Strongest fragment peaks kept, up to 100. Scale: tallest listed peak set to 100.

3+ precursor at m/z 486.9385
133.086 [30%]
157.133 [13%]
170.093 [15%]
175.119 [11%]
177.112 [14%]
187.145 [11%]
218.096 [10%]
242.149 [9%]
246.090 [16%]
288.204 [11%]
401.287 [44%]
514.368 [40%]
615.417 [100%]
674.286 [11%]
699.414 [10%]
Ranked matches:
1. NMALEDAVTLLLR (confident, 99%)
Formula: C63H111N17O20S
Monoisotopic mass: 1457.7912 Da
Precursor error: +1.7 ppm
Backbone bonds with an ion: 7 of 12
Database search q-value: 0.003
Neutral mass: 1457.794 Da
Order taken from the database: N1-M2, A3-D6, A7-V8
Peak labels: 175.119 (y_1), 288.204 (y_2), 401.287 (y_3), 514.368 (y_4), 615.417 (y_5), 246.090 (b_2), 674.286 (b_6), 218.096 (a_2)

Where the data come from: Sample conditions: material: salivary glands (mature females); extract: soluble protein, trypsin digest. For digestion, trypsin was used. Data acquired on Q Exactive Plus.